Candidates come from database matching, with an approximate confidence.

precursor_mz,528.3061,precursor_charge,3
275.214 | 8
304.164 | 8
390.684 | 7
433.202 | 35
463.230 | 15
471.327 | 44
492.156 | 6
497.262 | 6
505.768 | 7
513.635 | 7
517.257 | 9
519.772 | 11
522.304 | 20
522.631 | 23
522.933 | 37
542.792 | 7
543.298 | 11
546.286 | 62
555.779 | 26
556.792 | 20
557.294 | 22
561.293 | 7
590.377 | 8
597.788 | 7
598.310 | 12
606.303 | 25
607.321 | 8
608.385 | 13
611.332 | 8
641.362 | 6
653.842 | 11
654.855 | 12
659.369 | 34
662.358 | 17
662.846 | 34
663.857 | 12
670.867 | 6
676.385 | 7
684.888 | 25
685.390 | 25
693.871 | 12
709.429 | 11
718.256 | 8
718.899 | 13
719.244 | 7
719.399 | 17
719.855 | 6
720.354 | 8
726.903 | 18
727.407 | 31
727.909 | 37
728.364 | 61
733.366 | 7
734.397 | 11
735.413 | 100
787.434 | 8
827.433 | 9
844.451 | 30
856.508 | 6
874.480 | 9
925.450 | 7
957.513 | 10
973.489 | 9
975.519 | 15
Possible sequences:
- ITDRLQFTHPVKK (prob. 0.99)
Modifications: none; Error: -1.7 ppm; Explained intensity: 40%; Cleavages seen: 8 of 12
Peak labels: 471.33 y4; 522.30 precursor-18^3+; 522.63 precursor-17^3+; 556.79 b9^2+; 557.29 b9^2+ 13C; 608.39 y5; 654.86 b11^2+; 676.39 y11-17^2+; 684.89 y11^2+; 685.39 y11^2+ 13C; 709.43 y6; 718.90 b12^2+; 719.40 b12^2+ 13C; 726.90 y12-17^2+; 727.41 b6; 735.41 y12^2+; 856.51 y7; 874.48 b7; 957.51 b8-18; 975.52 b8
Another precursor seems to contribute: KMLTHEGQIIEER, charge 3, m/z 528.61; its peaks: 433.20 y3; 546.29 y4; 611.33 b5; 659.37 y5; 844.45 y7; 925.45 b8; 973.49 y8

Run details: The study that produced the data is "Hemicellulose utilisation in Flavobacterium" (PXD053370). Sample organism: Flavobacterium sp. F52. Experimental condition: strain: DSM2064 (UW101); material: whole cells; medium: minimal A medium with glucose. Protease: trypsin. Instrument used: Orbitrap Fusion.